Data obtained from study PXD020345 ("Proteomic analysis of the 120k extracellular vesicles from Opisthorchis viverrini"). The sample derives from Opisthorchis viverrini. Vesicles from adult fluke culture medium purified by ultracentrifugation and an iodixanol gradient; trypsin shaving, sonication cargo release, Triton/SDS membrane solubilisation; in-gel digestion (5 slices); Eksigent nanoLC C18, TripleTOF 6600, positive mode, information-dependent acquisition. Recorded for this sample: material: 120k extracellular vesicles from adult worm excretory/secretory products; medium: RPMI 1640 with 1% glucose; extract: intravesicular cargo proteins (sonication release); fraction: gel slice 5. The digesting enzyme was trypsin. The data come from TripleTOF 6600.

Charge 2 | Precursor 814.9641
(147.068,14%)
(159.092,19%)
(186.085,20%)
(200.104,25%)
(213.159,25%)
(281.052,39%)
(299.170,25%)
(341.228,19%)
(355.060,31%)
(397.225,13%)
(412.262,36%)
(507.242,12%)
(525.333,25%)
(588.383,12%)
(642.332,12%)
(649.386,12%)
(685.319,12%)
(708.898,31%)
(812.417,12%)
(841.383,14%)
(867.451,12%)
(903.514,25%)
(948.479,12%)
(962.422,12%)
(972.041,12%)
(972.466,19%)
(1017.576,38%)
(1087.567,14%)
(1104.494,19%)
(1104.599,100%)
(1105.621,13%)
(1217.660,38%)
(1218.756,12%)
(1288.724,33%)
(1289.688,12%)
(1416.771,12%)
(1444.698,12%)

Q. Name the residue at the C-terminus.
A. K, lysine.

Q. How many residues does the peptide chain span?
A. Number of residues: 15.

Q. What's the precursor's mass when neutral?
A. Neutral mass = 2 × (m/z − 1.00728) = 1627.914 Da.

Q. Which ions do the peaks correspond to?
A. y5 at 588.383 | y8 +DLS at 903.514 | y9 +N at 1017.576 | y10 +S at 1104.599 | y11 +I at 1217.660 | y12 +A at 1288.724 | y13 +Q at 1416.771 | y13²⁺ at 708.898 | b2 +LV at 213.159 | b3 +Q at 341.228 | b4 +A at 412.262 | b5 +I at 525.333 | y10-NH3 at 1087.567 | int QA at 200.104 | int VQA at 299.170

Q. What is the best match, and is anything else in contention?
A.
- LVQAISNDLSSQLLK: 0.99

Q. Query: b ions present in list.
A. b2, b3, b4 and b5.

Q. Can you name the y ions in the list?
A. y5, y8, y9, y10, y11, y12 and y13.